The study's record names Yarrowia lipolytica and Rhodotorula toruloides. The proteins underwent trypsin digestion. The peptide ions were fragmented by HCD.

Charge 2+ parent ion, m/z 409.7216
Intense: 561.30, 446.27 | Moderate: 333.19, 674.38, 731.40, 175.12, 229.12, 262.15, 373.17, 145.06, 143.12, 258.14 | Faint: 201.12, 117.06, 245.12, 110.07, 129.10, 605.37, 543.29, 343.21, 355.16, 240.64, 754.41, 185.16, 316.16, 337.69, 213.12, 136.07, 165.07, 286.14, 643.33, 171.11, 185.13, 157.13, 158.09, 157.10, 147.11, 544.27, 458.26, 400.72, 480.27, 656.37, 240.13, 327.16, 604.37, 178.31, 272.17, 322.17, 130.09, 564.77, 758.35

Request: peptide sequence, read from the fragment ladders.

Precursor m/z 409.7216 at 2+ works out to 817.429 Da neutral mass.

y series read C-terminus first; origin at water plus a proton (19.018):
y1 175.12: +156.10 = R
y2 262.15: +87.03 = S
y3 333.19: +71.04 = A
y4 446.27: +113.08 = L/I
y5 561.30: +115.03 = D
y6 674.38: +113.08 = L/I
y7 731.40: +57.02 = G
Delta (MH+ - last y): 87.04 = S

We read the b series from the N-terminus, starting from a proton (1.007):
b2 145.06: +144.05 = a gap that could be G + S
b3 258.14: +113.08 = L/I
b4 373.17: +115.03 = D

Match = SGIDLASR, mass (calc.) = 817.429 Da. Telling L from I takes more than these masses.

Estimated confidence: confident, 99%
Annotated peaks: a2 = 117.06, internal-GI-28 = 143.12, b2 = 145.06, internal-LA-28 = 157.13, y1-17 = 158.09, internal-GI = 171.11, y1 = 175.12, internal-LA = 185.13, internal-ID-28 = 201.12, internal-ID = 229.12, b3-18 = 240.13, y2-17 = 245.12, b3 = 258.14, y2 = 262.15, internal-GID = 286.14, y3-17 = 316.16, y3 = 333.19, y6(2+) = 337.69, b4-18 = 355.16, b4 = 373.17, precursor-18(2+) = 400.72, y4 = 446.27, y5-18 = 543.29, y5-17 = 544.27, y5 = 561.30, y6-18 = 656.37, y6 = 674.38, y7 = 731.40